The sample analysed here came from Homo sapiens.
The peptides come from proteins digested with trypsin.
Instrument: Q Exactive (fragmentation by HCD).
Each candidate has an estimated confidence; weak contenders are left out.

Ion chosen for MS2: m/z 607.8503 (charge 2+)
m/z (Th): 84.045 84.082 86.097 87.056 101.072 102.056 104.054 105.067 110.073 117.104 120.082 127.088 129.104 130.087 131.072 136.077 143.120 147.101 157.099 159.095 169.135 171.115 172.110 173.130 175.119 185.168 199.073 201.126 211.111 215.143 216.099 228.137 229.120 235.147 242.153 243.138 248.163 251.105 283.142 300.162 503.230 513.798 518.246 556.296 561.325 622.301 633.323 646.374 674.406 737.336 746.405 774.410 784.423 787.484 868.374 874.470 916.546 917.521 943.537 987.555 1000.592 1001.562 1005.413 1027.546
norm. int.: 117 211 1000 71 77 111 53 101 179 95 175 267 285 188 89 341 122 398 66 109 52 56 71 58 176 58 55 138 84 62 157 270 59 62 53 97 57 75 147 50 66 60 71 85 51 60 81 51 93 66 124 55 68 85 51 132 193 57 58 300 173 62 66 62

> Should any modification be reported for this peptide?
No.

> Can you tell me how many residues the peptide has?
10 amino acid residues.

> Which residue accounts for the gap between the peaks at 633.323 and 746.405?
Gap: 113.082 | Match: leucine or isoleucine (L/I) | Residue mass: 113.084

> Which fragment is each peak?
* 175.12 = y(1)
* 633.32 = y(5)
* 746.41 = y(6)
* 874.47 = y(7)
* 987.56 = y(8)
* 228.14 = b(2)
* 211.11 = b(2)-NH3
* 84.05 = immonium E-H2O
* 86.10 = immonium L/I
* 101.07 = immonium Q
* 102.06 = immonium E

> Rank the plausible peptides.
VQLQIEDLTR, high, 99%

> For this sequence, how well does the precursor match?
From the calculated m/z, 607.8406, an error of +16.0 ppm follows.